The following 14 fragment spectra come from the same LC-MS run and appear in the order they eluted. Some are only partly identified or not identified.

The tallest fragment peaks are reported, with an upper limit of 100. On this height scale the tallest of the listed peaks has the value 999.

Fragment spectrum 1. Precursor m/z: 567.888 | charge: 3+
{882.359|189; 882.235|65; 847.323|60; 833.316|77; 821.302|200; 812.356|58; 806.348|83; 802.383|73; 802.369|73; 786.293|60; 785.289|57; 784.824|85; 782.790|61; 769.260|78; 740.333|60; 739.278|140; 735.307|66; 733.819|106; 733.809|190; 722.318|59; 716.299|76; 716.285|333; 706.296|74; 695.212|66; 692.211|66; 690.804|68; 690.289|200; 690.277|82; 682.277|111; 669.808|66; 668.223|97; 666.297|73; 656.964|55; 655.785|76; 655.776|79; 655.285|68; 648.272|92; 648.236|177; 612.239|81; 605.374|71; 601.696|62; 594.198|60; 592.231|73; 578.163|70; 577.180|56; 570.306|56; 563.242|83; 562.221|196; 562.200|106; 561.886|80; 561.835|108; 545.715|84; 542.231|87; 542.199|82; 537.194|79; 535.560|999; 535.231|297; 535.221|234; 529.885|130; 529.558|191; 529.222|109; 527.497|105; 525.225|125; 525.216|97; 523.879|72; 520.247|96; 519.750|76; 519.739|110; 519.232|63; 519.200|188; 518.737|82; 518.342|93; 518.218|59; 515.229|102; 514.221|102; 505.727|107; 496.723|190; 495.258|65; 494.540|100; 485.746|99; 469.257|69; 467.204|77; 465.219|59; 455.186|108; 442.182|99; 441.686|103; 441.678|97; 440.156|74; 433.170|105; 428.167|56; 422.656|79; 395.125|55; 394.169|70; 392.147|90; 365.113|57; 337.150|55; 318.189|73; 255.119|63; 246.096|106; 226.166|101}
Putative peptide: HSS(ph)GQDKPHETY(ph)R, strong, 95%
Stretches of unproven order: G4-Q5, T11-R13
Assigned peaks: {"y6-NH3(2+)": 433.170, "y6(2+)": 441.678, "y6(2+) isotope": 442.182, "y7-H2O(2+)": 496.723, "y7(2+)": 505.727, "y3": 519.200, "precursor-H3PO4(3+)": 535.231, "precursor-H2O(3+)": 561.886, "precursor-NH3(3+)": 562.200, "y8(2+)": 563.242, "b5": 577.180, "b10(2+)": 592.231, "y4": 648.236, "y10(2+)": 655.776, "y11-H3PO4(2+)": 690.289, "b6": 692.211, "b7-H3PO4": 722.318, "y12-H3PO4(2+)": 733.809, "y11(2+)": 739.278, "y12(2+)": 782.790, "y5": 785.289, "y6": 882.359}

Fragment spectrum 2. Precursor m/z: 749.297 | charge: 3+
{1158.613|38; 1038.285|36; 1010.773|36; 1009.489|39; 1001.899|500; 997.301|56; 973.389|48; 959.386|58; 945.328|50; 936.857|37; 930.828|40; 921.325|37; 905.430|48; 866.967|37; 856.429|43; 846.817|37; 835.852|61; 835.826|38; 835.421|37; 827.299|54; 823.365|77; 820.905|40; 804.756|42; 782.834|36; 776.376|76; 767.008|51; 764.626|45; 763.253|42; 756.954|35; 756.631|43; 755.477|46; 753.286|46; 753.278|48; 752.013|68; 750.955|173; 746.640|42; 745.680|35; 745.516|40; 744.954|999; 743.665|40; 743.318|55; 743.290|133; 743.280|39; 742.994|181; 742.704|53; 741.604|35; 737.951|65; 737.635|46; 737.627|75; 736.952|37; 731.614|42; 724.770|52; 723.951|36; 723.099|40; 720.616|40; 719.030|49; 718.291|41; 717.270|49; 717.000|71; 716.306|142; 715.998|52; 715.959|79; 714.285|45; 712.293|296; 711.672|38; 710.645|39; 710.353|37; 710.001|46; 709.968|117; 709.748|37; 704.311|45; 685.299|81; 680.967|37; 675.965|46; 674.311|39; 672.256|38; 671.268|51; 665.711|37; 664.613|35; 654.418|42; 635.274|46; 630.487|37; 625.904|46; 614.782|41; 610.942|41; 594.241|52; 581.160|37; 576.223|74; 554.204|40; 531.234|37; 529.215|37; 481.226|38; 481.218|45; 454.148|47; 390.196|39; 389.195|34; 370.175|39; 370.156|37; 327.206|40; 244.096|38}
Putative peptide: DQGGY(ph)TMHQDQEGDTDAGLK, strong, 90%
Stretches of unproven order: D1-Q2, G4-Y5, T6-Q11, G13-K20
Assigned peaks: {"b2": 244.096, "precursor-H2O(3+)": 743.290, "y8": 776.376, "y15(2+)": 823.365, "y9": 905.430, "b16-NH3(2+)": 921.325, "y17(2+)": 973.389, "y18(2+)": 1001.899}

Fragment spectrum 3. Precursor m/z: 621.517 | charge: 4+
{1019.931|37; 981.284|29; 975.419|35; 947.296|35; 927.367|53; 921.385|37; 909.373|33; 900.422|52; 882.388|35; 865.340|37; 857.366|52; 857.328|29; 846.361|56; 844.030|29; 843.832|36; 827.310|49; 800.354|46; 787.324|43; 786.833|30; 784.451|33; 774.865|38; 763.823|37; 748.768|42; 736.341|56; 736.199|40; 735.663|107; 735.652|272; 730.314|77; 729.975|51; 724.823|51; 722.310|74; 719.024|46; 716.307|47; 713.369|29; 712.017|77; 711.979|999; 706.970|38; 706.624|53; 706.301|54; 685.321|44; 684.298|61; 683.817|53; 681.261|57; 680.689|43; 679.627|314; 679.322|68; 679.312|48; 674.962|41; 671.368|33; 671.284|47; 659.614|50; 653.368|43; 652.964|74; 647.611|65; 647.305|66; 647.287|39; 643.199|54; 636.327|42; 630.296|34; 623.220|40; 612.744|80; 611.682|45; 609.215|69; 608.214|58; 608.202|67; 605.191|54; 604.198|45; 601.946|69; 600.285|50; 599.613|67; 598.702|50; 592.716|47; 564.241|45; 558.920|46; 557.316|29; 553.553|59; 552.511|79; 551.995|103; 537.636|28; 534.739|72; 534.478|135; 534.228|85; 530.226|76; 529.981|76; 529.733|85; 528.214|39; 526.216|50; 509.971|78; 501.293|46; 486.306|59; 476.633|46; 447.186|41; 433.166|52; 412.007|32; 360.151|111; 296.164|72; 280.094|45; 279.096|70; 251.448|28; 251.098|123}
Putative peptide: DYAPPPRDYTYRDY(ph)GHSSSR, very weak, 35%; DYAPPPRDY(ph)TYRDYGHSSSR, very weak, 30%; DYAPPPRDYTY(ph)RDYGHSSSR, very weak, 20%
Assigned peaks (top candidate): {"a2": 251.098, "b2": 279.096, "b4": 447.186, "b9-NH3(2+)": 529.733, "y18(4+)": 551.995, "y6": 630.296, "y16(3+)": 679.627, "y17(3+)": 711.979, "y18(3+)": 735.652, "y13(2+)": 843.832, "b14(2+)": 927.367}

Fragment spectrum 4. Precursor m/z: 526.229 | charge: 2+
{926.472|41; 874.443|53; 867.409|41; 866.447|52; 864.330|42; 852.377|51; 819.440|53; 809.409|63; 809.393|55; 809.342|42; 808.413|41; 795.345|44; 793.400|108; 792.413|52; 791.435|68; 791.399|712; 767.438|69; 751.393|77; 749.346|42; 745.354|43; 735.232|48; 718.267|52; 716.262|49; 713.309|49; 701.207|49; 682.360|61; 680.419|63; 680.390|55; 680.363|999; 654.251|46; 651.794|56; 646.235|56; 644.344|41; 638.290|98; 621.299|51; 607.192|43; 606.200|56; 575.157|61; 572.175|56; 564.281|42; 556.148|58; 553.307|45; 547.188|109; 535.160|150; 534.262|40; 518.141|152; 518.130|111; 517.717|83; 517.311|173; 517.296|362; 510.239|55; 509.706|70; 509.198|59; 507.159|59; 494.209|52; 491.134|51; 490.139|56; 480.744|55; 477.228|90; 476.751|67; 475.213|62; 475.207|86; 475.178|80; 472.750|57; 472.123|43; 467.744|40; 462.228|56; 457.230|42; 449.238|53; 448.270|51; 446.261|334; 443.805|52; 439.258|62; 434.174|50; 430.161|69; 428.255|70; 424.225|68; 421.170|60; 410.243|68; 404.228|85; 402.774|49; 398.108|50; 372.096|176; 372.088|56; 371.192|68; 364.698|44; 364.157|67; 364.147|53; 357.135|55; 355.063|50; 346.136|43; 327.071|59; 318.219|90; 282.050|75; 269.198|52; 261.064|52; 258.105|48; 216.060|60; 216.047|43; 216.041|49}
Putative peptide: Y(ph)QYAELGK, very strong, 99%
Stretches of unproven order: L6-K8
Assigned peaks: {"a1": 216.041, "b2-NH3": 355.063, "internal-AELG": 371.192, "b2": 372.096, "y4-H2O": 428.255, "y4": 446.261, "a3": 507.159, "y5": 517.296, "precursor-NH3(2+)": 517.717, "b3-NH3": 518.130, "b3": 535.160, "b4": 606.200, "y6": 680.363, "b5": 735.232, "y7-NH3": 791.399, "y7": 808.413}

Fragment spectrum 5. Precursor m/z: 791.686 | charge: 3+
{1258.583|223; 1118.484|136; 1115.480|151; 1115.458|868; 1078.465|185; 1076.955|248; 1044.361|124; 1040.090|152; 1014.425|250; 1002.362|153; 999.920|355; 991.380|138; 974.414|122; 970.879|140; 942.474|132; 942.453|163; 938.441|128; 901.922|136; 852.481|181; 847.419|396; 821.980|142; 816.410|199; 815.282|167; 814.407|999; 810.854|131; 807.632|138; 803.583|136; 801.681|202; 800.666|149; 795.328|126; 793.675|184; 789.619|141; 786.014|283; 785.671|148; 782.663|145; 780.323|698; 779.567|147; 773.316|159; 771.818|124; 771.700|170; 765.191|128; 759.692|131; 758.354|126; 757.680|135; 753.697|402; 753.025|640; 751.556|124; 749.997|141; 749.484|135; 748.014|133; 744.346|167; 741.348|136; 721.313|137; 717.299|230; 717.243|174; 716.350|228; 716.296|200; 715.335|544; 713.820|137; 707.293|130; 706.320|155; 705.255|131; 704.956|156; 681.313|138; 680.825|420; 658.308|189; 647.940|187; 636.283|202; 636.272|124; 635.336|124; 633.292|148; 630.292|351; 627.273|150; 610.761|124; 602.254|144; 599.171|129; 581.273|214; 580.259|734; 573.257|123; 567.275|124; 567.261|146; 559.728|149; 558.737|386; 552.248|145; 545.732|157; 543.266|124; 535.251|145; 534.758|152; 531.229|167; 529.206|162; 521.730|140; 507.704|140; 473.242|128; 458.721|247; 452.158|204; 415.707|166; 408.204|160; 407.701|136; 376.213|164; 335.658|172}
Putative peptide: RQDSDLVQC(cam)GVTS(ph)PSSAEATGK, strong, 95%
Stretches of unproven order: R1-D5, P14-E18, A19-K22
Assigned peaks: {"y4": 376.213, "b7(2+)": 407.701, "y10-H3PO4(2+)": 458.721, "y10(2+)": 507.704, "b10(2+)": 580.259, "b5": 602.254, "y13-H2O(2+)": 627.273, "y13(2+)": 636.283, "y14-H2O(2+)": 707.293, "b6": 715.335, "y14(2+)": 716.296, "y15-NH3(2+)": 771.818, "y15(2+)": 780.323, "precursor-H2O(3+)": 785.671, "precursor-NH3(3+)": 786.014, "b7": 814.407, "y9": 847.419, "y19-H3PO4(2+)": 938.441, "b8": 942.474, "y10": 1014.425, "b20-NH3(2+)": 1076.955, "y11": 1115.458, "b11": 1258.583}

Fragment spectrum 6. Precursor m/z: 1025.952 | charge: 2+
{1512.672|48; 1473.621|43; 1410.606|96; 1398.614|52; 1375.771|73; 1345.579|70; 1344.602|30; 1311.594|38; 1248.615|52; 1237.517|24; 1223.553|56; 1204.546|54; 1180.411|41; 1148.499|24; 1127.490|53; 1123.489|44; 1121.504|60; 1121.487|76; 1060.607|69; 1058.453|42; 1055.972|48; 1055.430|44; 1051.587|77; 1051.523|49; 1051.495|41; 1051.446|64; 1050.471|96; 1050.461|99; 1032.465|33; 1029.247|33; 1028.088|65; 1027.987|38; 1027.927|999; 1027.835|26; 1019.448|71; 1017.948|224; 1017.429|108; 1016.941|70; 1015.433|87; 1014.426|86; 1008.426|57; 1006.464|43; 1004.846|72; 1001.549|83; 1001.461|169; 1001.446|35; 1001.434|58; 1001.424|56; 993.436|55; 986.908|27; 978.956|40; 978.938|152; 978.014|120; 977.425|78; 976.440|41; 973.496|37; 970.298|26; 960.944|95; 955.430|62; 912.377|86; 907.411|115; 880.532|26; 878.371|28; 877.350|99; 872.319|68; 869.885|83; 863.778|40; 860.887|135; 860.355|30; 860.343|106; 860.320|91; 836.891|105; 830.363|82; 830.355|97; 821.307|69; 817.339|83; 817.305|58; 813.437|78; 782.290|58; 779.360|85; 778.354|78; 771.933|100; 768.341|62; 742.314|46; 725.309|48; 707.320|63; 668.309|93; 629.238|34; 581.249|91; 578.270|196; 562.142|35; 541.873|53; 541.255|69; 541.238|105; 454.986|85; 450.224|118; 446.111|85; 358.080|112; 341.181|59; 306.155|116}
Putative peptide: ALIY(ph)NSSTAGSQAEQSGMR, very strong, 98%
Stretches of unproven order: A1-I3, N5-S6, S7-T8, S11-Q12, Q15-G17, M18-R19
Assigned peaks: {"y2": 306.155, "b4": 541.238, "y5": 578.270, "y6": 707.320, "b6": 742.314, "y7": 778.354, "y16(2+)": 877.350, "b8-H2O": 912.377, "y9": 993.436, "b9": 1001.434, "precursor-H2O(2+)": 1016.941, "precursor-NH3(2+)": 1017.429, "y10-H2O": 1032.465, "y10": 1050.461, "b10": 1058.453, "y11": 1121.504, "b11-H2O": 1127.490, "y12-H2O": 1204.546, "b13": 1344.602, "b14": 1473.621}

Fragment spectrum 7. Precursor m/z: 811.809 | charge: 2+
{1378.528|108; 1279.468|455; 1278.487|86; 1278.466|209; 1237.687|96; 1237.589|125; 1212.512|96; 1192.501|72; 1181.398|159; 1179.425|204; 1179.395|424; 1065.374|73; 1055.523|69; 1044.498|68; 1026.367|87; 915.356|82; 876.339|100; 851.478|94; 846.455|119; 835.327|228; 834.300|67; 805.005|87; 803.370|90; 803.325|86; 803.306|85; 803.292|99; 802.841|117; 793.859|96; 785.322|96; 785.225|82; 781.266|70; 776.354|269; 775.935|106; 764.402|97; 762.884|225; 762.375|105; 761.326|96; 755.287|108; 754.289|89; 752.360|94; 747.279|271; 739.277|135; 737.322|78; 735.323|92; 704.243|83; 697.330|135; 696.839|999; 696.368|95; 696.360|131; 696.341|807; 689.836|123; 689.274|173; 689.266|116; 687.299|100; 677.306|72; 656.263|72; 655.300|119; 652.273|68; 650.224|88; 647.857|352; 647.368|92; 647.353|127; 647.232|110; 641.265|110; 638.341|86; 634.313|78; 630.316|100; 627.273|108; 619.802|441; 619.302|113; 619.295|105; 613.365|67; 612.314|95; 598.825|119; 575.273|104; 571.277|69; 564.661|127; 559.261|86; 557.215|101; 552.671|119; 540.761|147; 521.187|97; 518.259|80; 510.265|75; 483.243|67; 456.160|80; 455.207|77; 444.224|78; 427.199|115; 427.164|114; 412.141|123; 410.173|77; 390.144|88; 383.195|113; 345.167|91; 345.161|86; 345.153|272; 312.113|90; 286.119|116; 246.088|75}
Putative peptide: NMVVDDDSPEMY(ph)K, very strong, 99%
Stretches of unproven order: N1-M2, Y12-K13
Assigned peaks: {"b2": 246.088, "b3": 345.161, "y2": 390.144, "b4-NH3": 427.199, "b4": 444.224, "y3": 521.187, "b5": 559.261, "y4": 650.224, "b6-H2O": 656.263, "y11(2+)": 689.266, "y5": 747.279, "precursor-NH3(2+)": 803.292, "y6": 834.300, "b8": 876.339, "y9": 1179.395, "y10": 1278.466}

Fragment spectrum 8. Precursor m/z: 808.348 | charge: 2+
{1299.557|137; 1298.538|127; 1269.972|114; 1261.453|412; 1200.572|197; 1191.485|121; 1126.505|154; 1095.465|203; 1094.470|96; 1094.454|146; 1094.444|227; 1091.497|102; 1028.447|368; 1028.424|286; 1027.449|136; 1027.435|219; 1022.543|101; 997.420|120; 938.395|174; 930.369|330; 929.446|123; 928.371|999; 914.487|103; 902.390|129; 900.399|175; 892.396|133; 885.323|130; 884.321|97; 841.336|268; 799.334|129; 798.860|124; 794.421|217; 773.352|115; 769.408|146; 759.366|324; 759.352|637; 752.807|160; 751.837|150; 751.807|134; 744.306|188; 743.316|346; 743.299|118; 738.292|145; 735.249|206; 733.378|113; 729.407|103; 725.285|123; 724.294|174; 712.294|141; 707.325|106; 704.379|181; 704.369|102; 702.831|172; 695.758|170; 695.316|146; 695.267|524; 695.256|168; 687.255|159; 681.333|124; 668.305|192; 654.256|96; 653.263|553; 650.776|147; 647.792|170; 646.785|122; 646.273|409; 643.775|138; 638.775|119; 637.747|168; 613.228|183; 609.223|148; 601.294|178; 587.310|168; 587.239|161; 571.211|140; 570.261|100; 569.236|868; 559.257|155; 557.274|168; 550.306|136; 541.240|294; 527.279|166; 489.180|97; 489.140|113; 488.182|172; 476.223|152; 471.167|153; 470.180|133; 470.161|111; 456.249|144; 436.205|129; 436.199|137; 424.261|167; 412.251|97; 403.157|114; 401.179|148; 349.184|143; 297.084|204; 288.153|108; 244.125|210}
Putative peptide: LLQS(ph)PLC(cam)AGC(cam)SSDK, very strong, 99%
Stretches of unproven order: G9-C10, S11-K14
Assigned peaks: {"y2-H2O": 244.125, "b4-H3PO4": 424.261, "y4": 436.205, "y12-H3PO4(2+)": 646.273, "y6": 653.263, "y12(2+)": 695.267, "y7": 724.294, "y13-NH3(2+)": 743.299, "y13(2+)": 751.807, "precursor-H3PO4(2+)": 759.352, "b7-H3PO4": 794.421, "precursor-H2O(2+)": 799.334, "y8": 884.321, "b7": 892.396, "y9": 997.420, "y10": 1094.454, "y11": 1261.453}

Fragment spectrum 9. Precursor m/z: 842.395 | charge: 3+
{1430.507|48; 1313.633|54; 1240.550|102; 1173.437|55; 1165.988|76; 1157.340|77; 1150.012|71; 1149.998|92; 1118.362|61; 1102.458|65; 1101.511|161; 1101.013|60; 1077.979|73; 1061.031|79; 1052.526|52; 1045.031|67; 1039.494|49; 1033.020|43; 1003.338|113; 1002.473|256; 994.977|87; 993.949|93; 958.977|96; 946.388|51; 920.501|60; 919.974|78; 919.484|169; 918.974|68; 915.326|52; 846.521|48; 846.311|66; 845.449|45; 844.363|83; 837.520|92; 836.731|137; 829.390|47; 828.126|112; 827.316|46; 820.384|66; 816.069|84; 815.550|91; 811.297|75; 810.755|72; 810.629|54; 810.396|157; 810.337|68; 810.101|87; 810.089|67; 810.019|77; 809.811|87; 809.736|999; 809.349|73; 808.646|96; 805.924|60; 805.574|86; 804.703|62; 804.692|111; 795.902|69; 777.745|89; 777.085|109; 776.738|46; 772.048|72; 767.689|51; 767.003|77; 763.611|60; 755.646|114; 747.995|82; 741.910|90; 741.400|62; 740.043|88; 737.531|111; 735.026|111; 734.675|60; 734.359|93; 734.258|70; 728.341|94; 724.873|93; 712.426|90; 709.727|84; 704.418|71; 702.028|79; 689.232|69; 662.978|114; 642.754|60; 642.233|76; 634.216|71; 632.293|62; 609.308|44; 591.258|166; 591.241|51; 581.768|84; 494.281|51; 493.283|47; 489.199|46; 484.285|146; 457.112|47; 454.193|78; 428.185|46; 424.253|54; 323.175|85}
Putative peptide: ILGS(ph)AS(ph)PEEEQEKPILDRPTR, strong, 90%
Stretches of unproven order: S4-A5, P7-E8, E10-E12, P14-R21
Assigned peaks: {"b5-H3PO4": 424.253, "y8(2+)": 484.285, "b6-H3PO4": 591.258, "b6": 689.232, "y12(2+)": 741.400, "y18(3+)": 747.995, "y19(3+)": 767.003, "y20(3+)": 804.692, "y13(2+)": 805.924, "precursor-H3PO4(3+)": 809.736, "b8": 915.326, "y15(2+)": 918.974, "b9-H3PO4": 946.388, "y16-NH3(2+)": 993.949, "y16(2+)": 1002.473, "y19-H3PO4(2+)": 1101.013, "y19(2+)": 1149.998, "b12": 1430.507}

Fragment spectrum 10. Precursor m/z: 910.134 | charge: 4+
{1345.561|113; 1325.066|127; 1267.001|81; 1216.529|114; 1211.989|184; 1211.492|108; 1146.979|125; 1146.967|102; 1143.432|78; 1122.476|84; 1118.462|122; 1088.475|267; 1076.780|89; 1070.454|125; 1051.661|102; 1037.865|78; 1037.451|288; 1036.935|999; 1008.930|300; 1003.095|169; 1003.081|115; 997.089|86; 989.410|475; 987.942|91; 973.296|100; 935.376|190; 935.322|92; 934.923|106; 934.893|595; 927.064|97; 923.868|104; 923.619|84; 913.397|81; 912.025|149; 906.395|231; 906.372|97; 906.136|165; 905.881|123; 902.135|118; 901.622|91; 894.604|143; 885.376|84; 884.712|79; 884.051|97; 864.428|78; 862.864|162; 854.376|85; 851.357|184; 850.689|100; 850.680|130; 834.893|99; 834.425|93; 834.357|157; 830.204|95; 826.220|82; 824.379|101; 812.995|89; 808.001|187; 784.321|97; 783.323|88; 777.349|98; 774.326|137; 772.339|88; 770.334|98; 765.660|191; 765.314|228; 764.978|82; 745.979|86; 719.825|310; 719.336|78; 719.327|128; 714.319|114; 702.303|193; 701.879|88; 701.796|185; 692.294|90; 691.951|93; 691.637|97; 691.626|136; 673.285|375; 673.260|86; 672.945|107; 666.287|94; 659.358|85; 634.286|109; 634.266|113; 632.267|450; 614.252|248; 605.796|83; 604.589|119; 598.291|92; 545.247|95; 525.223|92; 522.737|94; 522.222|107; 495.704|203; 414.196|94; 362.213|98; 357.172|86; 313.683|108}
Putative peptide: QGSGSSQPMEVQEGYGFGSGDDPY(ph)SSAEPHVSGVK, strong, 90%
Stretches of unproven order: Q1-S3, G4-Q7, P8-E10, G16-F17, P23-E28, H30-K35
Assigned peaks: {"y6(2+)": 313.683, "y7(2+)": 362.213, "internal-VQEG": 414.196, "y17(3+)": 604.589, "b7-H2O": 614.252, "b7": 632.267, "y20(3+)": 691.626, "internal-PMEVQE": 714.319, "y13(2+)": 719.327, "y21(3+)": 745.979, "y22(3+)": 764.978, "y23(3+)": 808.001, "y15(2+)": 834.357, "y24(3+)": 850.689, "y16(2+)": 862.864, "precursor-NH3(4+)": 905.881, "precursor-NH3(4+) isotope": 906.136, "y17(2+)": 906.372, "precursor-NH3(4+) 2nd isotope": 906.395, "y18(2+)": 934.893, "b10": 989.410, "y20(2+)": 1036.935, "b11-H2O": 1070.454, "b11": 1088.475, "y21(2+)": 1118.462, "y32(3+)": 1122.476, "y22(2+)": 1146.979, "y23(2+)": 1211.492, "y23(2+) isotope": 1211.989, "b12": 1216.529, "y24-NH3(2+)": 1267.001, "y25(2+)": 1325.066, "b13": 1345.561}

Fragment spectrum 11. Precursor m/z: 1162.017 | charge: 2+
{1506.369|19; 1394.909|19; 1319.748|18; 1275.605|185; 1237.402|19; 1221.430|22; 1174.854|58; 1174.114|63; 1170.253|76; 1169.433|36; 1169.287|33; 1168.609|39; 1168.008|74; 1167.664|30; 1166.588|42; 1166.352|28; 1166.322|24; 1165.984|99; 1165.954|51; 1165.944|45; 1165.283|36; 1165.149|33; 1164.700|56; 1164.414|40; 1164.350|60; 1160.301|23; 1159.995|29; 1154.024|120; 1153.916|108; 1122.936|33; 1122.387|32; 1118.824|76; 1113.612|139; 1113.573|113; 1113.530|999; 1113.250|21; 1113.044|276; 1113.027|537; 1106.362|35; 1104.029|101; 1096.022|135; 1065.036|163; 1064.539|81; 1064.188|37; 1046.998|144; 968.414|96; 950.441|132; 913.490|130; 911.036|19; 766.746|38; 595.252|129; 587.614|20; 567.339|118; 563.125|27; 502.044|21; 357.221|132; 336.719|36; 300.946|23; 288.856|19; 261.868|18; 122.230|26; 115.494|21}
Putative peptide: RLSS(ph)AS(ph)TGKPPLSVEDDFEK, very weak, 20%; RLS(ph)SAS(ph)TGKPPLSVEDDFEK, very weak, 15%; RLSS(ph)AST(ph)GKPPLSVEDDFEK, very weak, 10%; RLS(ph)SAST(ph)GKPPLSVEDDFEK, very weak, 5%; anything else, weak, 50%
Assigned peaks (top candidate): {"b3": 357.221, "b5": 595.252, "b9-H3PO4": 950.441, "y8": 968.414, "precursor-H3PO4(2+)": 1113.027, "precursor-H3PO4(2+) isotope": 1113.530, "y11": 1275.605}

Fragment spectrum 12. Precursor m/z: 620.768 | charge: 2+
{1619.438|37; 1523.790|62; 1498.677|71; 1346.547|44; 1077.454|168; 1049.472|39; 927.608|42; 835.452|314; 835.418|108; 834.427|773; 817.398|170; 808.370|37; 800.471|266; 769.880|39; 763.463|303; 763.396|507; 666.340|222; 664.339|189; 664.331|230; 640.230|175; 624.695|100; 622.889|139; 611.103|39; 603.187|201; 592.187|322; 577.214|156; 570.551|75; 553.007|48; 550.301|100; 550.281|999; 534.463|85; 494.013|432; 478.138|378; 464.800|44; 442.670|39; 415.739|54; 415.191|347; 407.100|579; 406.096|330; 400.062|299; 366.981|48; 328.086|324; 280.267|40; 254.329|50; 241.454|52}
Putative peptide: YY(ph)AVNFPMR, strong, 95%
Stretches of unproven order: F6-R9
Assigned peaks: {"b2": 407.100, "b3": 478.138, "y4": 550.281, "b4": 577.214, "y5": 664.331, "y6": 763.396, "y7-NH3": 817.398, "y7": 834.427, "y8": 1077.454}

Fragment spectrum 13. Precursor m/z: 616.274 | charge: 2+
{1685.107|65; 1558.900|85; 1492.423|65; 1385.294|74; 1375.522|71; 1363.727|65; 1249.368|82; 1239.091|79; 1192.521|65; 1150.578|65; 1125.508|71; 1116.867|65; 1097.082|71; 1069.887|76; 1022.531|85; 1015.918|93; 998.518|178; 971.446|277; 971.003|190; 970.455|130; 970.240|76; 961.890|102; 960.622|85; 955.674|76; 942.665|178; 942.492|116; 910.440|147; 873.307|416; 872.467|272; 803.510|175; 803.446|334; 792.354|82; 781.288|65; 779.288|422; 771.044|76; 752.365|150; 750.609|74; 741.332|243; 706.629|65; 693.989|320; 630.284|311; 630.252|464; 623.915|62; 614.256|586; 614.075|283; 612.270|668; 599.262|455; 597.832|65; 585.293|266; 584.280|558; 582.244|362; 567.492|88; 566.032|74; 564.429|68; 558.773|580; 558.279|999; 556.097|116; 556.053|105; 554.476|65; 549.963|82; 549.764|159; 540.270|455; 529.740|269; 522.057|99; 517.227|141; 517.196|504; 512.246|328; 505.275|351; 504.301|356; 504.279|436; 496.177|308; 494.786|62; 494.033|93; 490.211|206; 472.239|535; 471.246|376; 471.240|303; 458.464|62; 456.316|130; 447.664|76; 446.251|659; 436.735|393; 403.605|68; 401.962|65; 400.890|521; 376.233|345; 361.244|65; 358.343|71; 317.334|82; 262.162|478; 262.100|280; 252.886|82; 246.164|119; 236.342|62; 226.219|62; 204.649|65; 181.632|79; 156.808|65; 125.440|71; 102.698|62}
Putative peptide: SSSS(ph)WIESLR, strong, 90%
Stretches of unproven order: W5-I6, E7-R10
Assigned peaks: {"b3": 262.100, "y7-H3PO4(2+)": 436.735, "y4": 504.279, "b5-H3PO4": 517.196, "b6-H3PO4": 630.284, "y6": 803.446, "y7-H3PO4": 872.467, "y7": 970.455}

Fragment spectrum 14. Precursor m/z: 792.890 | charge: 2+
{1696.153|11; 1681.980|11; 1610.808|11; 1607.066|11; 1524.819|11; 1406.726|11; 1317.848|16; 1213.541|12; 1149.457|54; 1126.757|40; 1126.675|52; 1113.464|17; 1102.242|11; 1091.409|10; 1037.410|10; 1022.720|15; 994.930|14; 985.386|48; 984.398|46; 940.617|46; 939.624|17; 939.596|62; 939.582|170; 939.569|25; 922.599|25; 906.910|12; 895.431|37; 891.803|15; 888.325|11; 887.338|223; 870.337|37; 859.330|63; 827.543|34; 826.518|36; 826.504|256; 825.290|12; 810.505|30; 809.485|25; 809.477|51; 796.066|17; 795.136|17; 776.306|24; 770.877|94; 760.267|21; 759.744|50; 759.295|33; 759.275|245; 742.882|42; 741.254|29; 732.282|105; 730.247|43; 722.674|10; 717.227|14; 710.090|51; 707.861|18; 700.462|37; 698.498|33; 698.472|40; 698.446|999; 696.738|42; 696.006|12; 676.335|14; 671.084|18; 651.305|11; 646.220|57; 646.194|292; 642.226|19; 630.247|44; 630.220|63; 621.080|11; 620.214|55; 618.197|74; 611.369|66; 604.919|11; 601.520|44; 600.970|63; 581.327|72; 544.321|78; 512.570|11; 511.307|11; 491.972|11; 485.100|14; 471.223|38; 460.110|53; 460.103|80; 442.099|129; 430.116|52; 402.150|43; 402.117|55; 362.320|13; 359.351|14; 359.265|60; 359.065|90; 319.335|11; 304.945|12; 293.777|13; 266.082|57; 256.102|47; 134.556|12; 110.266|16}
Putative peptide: TDY(ph)WLQPEIIVK, very strong, 99%
Stretches of unproven order: T1-Y3, E8-I9, I10-K12
Assigned peaks: {"internal-DY(ph)": 359.065, "y3": 359.265, "internal-Y(ph)W": 430.116, "b3-H2O": 442.099, "b3": 460.110, "a4": 618.197, "b4": 646.194, "y10-NH3(2+)": 676.335, "y6": 698.446, "b5-H2O": 741.254, "b5": 759.275, "y7-NH3": 809.477, "y7": 826.504, "b6": 887.338, "y8": 939.582, "b7": 984.398}

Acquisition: Species sampled: Homo sapiens. Conditions of this sample: strain: HEK293T; material: cell lysate; extract: TiO2 phosphopeptide enrichment. Protease: trypsin.